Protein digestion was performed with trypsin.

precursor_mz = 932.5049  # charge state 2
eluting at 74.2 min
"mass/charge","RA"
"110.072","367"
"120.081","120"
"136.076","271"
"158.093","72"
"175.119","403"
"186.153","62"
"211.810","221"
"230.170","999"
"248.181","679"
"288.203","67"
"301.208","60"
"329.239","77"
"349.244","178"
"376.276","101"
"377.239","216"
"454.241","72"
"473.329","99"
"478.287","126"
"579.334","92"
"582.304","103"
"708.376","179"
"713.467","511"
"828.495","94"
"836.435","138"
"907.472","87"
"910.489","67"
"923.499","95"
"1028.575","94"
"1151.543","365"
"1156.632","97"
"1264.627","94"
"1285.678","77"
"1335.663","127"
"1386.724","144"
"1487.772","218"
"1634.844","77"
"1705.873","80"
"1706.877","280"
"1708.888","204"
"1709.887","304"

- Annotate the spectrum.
  230.17: whole tag, 713.47: y6, 175.12: y1, 1151.54: b8, 1487.77: y13, 377.24: b1, 708.38: b4, 349.24: a1, 1386.72: y12, 836.44: b5, 1335.66: b10, 478.29: b2, 120.08: Imm-F, 1156.63: y10, 923.50: precursor-H2O++, 828.50: y7, 1264.63: b9, 1028.58: y9, 579.33: b3, 907.47: b6, 1285.68: y11, 158.09: y1-NH3, 288.20: y2

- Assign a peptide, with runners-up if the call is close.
  (tmt)-FTTEQAEDLAIQLR
Confidence: 99%

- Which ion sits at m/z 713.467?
  The signal at m/z 713.467 corresponds to y6, namely the last 6 residues (LAIQLR), charge 1+.

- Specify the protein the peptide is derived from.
  Protein translocase subunit SecD (secD, Q31RZ5), residues 252 to 265 (not unique: other genes encoding it, 1).

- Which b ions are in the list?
  b1, b2, b3, b4, b5, b6, b8, b9 and b10.

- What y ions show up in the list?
  y1, y2, y6, y7, y9, y10, y11, y12 and y13.